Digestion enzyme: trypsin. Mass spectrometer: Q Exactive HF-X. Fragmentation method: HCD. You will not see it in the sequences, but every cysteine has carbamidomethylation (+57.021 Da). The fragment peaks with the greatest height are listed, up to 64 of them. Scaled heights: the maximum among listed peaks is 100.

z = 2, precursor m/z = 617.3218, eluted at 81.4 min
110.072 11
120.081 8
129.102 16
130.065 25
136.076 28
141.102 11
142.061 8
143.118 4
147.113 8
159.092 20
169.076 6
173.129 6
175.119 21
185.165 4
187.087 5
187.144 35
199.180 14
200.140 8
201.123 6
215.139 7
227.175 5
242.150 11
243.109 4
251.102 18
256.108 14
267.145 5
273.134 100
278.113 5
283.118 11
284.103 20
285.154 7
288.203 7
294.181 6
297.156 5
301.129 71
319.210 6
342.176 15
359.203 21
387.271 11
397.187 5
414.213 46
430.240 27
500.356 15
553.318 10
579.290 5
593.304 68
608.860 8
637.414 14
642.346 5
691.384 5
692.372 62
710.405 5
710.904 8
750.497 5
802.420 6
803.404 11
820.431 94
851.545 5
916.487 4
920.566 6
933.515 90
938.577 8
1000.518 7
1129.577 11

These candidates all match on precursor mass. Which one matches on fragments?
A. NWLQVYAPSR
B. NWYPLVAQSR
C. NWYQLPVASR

Answer: A, NWLQVYAPSR. Matched b and y ions per candidate: 10 for A, 3 for B and 3 for C.

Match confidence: almost certain
Identified fragments: {"y1": 175.119, "y3": 359.203, "y4": 430.240, "y5": 593.304, "y5^2+": 297.156, "y6": 692.372, "y7": 820.431, "y8": 933.515, "b2": 301.129, "b3": 414.213, "y3-17": 342.176, "y7-18": 802.420, "y7-17": 803.404, "y8-17": 916.487, "b2-18": 283.118, "b2-17": 284.103, "b3-17": 397.187, "a2": 273.134, "int. LQ": 242.150, "immonium Y": 136.076, "immonium W": 159.092}